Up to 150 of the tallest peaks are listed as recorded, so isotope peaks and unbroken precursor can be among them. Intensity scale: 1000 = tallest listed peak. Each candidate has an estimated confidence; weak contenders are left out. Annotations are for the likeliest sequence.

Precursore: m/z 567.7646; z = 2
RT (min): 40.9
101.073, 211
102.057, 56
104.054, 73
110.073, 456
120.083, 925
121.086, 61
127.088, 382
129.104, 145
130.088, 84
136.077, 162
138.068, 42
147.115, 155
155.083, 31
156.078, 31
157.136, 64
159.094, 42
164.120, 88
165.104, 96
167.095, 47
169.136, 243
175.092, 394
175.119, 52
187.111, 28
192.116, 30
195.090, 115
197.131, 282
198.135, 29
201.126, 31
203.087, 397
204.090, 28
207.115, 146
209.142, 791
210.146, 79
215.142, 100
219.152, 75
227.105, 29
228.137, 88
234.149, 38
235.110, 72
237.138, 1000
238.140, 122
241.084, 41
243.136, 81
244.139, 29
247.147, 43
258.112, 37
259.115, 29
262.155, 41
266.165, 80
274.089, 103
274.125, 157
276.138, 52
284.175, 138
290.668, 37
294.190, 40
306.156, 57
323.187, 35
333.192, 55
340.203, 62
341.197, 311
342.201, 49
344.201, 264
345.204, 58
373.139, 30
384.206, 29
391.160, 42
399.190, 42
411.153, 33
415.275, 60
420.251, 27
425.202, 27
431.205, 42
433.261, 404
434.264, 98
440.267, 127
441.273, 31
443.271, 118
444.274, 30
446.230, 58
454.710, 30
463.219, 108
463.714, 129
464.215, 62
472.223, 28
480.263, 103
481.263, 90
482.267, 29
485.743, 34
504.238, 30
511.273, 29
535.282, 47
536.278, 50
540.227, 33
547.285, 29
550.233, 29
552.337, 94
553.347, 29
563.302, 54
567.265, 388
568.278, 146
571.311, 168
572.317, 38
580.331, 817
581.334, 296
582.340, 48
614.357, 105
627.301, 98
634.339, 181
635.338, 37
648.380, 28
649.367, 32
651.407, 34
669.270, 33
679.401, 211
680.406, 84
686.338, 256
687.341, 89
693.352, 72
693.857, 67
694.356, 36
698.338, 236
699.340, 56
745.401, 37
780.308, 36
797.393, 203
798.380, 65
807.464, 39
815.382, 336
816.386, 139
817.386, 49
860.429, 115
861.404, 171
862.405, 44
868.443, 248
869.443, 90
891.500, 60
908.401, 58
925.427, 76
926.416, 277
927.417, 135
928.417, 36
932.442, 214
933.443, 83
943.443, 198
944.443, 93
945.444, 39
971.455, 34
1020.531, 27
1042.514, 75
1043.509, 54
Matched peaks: 175.12: y1; 262.16: y2; 333.19: y3; 480.26: y4; 627.30: y5; 698.34: y6; 861.40: y7; 431.21: y7²⁺; 932.44: y8; 203.09: b2; 274.13: b3; 563.30: y5-CH4SO; 634.34: y6-CH4SO; 868.44: y8-CH4SO; 175.09: a2; 104.05: immonium M; 120.08: immonium F; 136.08: immonium Y; 121.09: immonium F iso1; 204.09: b2 iso1; 635.34: y6-CH4SO iso1; 699.34: y6 iso1; 862.41: y7 iso1; 869.44: y8-CH4SO iso1; 933.44: y8 iso1
Match: AMAYAM(ox)FASR (0.99)
PTMs: oxidation on M6
Mass error: +13.1 ppm
Explained intensity: 22%
Bonds covered: 8 of 9
Order not shown by the fragments: A1-M2

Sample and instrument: Experimental condition: material: bacterial cells; medium: meat simulation medium; time: exponential growth phase. Cleavage enzyme: trypsin. Peptides were fragmented with HCD and the spectra were recorded on Q Exactive HF-X.